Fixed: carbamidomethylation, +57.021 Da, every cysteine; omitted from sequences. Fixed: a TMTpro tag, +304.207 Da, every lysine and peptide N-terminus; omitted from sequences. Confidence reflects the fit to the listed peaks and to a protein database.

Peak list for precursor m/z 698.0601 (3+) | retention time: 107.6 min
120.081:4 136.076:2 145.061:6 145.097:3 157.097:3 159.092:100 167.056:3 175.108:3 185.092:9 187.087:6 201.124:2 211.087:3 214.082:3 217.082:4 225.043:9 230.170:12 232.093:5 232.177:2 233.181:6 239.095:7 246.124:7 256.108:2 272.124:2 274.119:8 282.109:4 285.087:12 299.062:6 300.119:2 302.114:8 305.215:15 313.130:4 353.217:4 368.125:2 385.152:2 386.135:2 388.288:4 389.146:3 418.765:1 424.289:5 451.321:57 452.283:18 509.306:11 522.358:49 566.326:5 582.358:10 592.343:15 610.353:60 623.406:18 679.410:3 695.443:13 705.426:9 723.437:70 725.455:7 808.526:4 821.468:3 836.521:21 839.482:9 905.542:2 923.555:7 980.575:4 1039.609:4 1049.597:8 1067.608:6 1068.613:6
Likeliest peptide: FGTLLSGSWDTTAK [99%]
Elemental formula: C83[13C]14H152N18[15N]4O28
Bonds covered: 12 of 13
Protein's organism: Rattus norvegicus
Neutral mass: 2091.158 Da
Marked peaks:
F immonium 120.081
internal-SG 145.061
W immonium 159.092
internal-LS 201.124
internal-SGS-H2O 214.082
internal-DT 217.082
internal-SGS 232.093
internal-SW-CO 246.124
internal-SW-H2O 256.108
internal-SW 274.119
internal-WD 302.114
cleaved tag 305.215
internal-SWD 389.146
a1 424.289
y1 451.321
b1 452.283
b2 509.306
y2 522.358
a3 582.358
b3-H2O 592.343
b3 610.353
y3 623.406
a4 695.443
b4-H2O 705.426
b4 723.437
a5 808.526
y5-H2O 821.468
b5 836.521
y5 839.482
b6-H2O 905.542
b6 923.555
b7 980.575
a8 1039.609
b8-H2O 1049.597
b8 1067.608
b8 isotope 1068.613

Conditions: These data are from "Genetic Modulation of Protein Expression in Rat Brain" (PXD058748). Organism(s): Rattus norvegicus. The sample: material: whole brain. The digest was prepared with trypsin. Spectra were recorded on Orbitrap Fusion using HCD fragmentation.